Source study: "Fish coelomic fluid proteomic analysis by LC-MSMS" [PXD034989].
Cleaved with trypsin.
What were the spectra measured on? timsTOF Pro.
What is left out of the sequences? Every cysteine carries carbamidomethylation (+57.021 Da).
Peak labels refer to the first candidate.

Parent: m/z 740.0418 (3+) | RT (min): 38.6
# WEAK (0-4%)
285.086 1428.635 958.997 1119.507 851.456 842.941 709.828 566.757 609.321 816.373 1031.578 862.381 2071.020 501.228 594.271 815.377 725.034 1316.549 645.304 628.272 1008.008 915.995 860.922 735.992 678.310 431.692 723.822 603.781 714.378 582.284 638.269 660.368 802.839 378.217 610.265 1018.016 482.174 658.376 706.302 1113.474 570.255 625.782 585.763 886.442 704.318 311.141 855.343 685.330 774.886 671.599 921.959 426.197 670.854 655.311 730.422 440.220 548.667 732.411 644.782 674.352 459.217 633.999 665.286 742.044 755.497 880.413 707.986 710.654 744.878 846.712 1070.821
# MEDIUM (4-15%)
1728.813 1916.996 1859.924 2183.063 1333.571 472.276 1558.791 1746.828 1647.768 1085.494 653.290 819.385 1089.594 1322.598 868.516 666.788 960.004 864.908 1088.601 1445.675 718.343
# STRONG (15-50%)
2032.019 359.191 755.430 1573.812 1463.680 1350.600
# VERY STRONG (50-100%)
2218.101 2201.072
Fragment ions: precursor at 2218.101; y18 at 2032.019; y3 at 359.191; y7 at 755.430; y14 at 1573.812; b12 at 1463.680; b11 at 1350.600; b15-H2O at 1728.813; y17 at 1916.996; b16 at 1859.924; b11-NH3 at 1333.571; y4 at 472.276; b15 at 1746.828; b14 at 1647.768; a11 at 1322.598; y8 at 868.516; b11-H2O^2 at 666.788; b15-H2O^2 at 864.908; y10 at 1088.601; b12-H2O at 1445.675; y17^2 at 958.997; y15^2 at 851.456; y15-NH3^2 at 842.941; int PSVLPD at 609.321; y9 at 1031.578; b7-NH3 at 862.381; b10^2 at 594.271; b14-H2O^2 at 815.377; b5 at 645.304; b5-NH3 at 628.272; y18-NH3^2 at 1008.008; b7-NH3^2 at 431.692; b12-NH3^2 at 723.822; y7^2 at 378.217; y6 at 658.376; int PHNHGY at 706.302; b9-NH3 at 1113.474; b10-NH3^2 at 585.763; b16-NH3^2 at 921.959; int DSQK at 459.217
Possible identities: {"WDSQKPHNHGYIPSVLPDK": 0.99}
PTMs: none
Formula: C101H148N28O29
Intensity explained: 66%
Bond coverage: 12 of 18
Order taken from the database: S3-Q4, P6-H9, P17-K19